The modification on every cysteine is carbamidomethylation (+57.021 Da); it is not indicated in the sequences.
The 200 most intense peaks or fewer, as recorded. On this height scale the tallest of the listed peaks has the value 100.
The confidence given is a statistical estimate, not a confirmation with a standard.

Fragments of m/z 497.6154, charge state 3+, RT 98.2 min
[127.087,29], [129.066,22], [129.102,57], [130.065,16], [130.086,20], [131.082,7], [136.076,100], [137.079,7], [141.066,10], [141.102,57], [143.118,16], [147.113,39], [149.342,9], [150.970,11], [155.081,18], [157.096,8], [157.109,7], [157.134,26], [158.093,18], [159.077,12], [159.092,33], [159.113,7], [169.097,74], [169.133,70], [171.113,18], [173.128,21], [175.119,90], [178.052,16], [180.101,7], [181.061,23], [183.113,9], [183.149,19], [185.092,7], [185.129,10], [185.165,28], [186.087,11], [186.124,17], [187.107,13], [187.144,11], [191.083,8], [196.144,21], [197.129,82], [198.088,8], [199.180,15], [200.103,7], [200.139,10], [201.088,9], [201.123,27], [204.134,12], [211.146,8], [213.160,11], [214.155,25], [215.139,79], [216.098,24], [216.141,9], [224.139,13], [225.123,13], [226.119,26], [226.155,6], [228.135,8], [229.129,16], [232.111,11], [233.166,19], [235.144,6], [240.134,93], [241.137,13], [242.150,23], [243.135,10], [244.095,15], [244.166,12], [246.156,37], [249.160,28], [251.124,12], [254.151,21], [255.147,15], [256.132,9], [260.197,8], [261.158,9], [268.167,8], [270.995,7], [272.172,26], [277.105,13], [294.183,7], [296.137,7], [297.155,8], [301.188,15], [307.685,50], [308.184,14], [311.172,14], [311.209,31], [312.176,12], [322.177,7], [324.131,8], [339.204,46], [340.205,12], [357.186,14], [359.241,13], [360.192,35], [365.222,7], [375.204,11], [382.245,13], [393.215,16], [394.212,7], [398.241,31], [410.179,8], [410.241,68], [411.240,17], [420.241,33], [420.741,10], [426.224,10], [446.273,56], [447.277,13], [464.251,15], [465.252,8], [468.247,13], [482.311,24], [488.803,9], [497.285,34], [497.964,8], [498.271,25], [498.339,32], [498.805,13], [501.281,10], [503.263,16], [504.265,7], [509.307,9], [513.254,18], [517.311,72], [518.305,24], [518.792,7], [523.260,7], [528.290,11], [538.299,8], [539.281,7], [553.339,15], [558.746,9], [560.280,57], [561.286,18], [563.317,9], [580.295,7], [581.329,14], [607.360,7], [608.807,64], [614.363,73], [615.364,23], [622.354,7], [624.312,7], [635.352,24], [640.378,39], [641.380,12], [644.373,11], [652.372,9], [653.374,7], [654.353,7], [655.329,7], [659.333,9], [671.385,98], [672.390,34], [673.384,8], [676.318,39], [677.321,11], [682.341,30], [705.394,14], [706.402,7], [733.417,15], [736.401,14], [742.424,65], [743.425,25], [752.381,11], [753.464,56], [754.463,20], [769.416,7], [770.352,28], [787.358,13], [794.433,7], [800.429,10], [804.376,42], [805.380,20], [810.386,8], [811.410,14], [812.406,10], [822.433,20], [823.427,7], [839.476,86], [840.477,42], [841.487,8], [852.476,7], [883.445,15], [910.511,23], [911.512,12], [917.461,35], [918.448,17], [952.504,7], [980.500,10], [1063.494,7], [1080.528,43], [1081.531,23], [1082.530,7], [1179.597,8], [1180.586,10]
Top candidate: ELPAAVAPAGPASLAR
Conf.: 99%
Close rivals: -
Mods: none; Chemical formula: C66H111N19O20; Calculated mass: 1489.8253 Da; Error: -0.6 ppm; Bond coverage: 11 of 15; Organism: Homo sapiens; Measured neutral mass: 1489.824 Da
Fragment assignments: 157.109 = y1-H2O; 158.093 = y1-NH3; 175.119 = y1; 215.139 = a2; 216.141 = a2 M+1; 225.123 = b2-H2O; 226.119 = internal-PAG; 229.129 = y2-NH3; 240.134 = internal-PAA; 241.137 = internal-PAA M+1; 242.150 = internal-AAV; 243.135 = b2; 246.156 = y2; 268.167 = internal-VAP; 297.155 = internal-APAG; 307.685 = y6++; 308.184 = y6++ M+1; 322.177 = b3-H2O; 339.204 = internal-PAAV; 340.205 = internal-PAAV M+1; 359.241 = y3; 393.215 = b4-H2O; 394.212 = internal-PAGPA; 410.241 = internal-PAAVA; 420.241 = y9++; 420.741 = y9++ M+1; 446.273 = y4; 447.277 = y4 M+1; 464.251 = b5-H2O; 465.252 = b5-H2O M+1; 517.311 = y5; 553.339 = a6; 563.317 = b6-H2O; 581.329 = b6; 614.363 = y6; 615.364 = y6 M+1; 652.372 = b7; 653.374 = b7 M+1; 654.353 = y7-NH3; 671.385 = y7; 672.390 = y7 M+1; 742.424 = y8; 743.425 = y8 M+1; 839.476 = y9; 840.477 = y9 M+1; 841.487 = y9 M+2; 910.511 = y10; 911.512 = y10 M+1

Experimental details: The sample material stems from Homo sapiens. Sample conditions: strain: OSU-CLL; material: cells; treatment: alkyne-tagged analog 19; time: 2 h; extract: click-chemistry biotin azide streptavidin pull-down, tryptic digest. Proteins were cut into peptides with trypsin. For these measurements the instrument was Orbitrap Fusion Lumos and fragmentation was done by HCD.